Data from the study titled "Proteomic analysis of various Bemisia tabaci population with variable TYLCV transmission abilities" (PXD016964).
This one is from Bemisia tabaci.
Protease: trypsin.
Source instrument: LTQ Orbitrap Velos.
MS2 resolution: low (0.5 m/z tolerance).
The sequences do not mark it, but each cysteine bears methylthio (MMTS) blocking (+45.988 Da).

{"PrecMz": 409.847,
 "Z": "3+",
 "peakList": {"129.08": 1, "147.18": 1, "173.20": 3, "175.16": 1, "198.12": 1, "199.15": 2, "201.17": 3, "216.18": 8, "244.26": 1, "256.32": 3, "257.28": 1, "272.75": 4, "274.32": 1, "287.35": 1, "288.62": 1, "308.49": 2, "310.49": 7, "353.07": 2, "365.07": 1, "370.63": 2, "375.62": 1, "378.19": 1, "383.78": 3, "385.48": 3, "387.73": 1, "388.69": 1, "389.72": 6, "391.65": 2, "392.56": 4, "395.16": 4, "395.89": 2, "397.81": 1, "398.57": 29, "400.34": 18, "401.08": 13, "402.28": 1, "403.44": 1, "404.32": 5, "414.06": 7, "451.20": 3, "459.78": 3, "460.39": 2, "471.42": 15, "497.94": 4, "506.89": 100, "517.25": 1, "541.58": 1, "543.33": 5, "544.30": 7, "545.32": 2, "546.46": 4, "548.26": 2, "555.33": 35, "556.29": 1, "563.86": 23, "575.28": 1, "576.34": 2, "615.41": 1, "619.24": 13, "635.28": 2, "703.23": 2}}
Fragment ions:
m/z 216.18: b2
m/z 395.16: b7^2
m/z 459.78: b8^2
m/z 471.42: y7^2
m/z 506.89: y8^2
m/z 563.86: y9^2
m/z 576.34: y4
Leading candidate: TNADSYHEYK
P(correct): 99%
Formula: C53H74N14O20 | Theoretical neutral mass: 1226.5204 Da | Cleavages seen: 6 of 9 | Protein: Uncharacterized protein (BEMITA_LOCUS8219, A0A9P0AC38) | Protein positions: 289-298 | Species: Bemisia tabaci | Neutral mass: 1226.519 Da